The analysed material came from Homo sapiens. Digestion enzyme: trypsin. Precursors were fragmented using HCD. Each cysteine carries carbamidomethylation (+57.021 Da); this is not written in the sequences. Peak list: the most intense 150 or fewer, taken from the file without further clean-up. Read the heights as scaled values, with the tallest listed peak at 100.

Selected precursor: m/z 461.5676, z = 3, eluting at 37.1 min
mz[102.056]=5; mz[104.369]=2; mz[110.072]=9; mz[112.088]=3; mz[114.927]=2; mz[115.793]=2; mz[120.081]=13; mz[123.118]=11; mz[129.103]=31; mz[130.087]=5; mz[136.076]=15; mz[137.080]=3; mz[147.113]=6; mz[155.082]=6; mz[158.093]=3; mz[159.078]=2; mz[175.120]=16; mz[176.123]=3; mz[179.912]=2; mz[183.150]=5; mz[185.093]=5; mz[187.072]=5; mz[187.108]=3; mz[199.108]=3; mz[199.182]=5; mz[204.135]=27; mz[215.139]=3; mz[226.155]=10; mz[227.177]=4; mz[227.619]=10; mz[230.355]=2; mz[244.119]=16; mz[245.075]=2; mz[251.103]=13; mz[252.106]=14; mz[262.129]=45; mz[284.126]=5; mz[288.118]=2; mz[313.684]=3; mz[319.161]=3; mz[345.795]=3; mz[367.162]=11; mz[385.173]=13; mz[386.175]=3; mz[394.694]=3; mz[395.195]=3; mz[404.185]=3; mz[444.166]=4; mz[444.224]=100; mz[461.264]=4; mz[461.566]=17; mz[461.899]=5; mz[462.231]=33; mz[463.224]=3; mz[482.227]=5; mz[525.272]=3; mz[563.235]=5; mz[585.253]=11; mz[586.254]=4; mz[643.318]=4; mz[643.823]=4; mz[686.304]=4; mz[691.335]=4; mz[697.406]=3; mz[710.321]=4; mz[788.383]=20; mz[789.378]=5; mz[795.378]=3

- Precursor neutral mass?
  The expression (m/z − 1.00728) × 3 evaluates to 1381.681 Da.

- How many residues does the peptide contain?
  The peptide is 13 residues long.

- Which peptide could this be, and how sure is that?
  PGETPLPKDEN[+0.9840]GK [0.99]

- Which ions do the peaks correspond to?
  [(129.103, "y1-H2O"), (204.135, "y2"), (788.383, "y7"), (461.566, "prec^3"), (385.173, "b4"), (367.162, "b4-H2O"), (585.253, "int. PKDEN[+0.9840]"), (147.113, "y1"), (155.082, "b2"), (482.227, "b5"), (563.235, "y5"), (130.087, "y1-NH3"), (102.056, "imm(E)"), (461.899, "prec^3 isotope"), (284.126, "b3"), (586.254, "int. PKDEN[+0.9840] isotope"), (691.335, "y6"), (643.823, "y12^2 isotope"), (643.318, "y12^2"), (319.161, "y3"), (394.694, "y7^2"), (395.195, "y7^2 isotope"), (187.108, "y2-NH3"), (386.175, "b4 isotope"), (288.118, "int. GET")]

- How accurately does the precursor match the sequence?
  The error is +6.1 ppm relative to the theoretical m/z of 461.5648.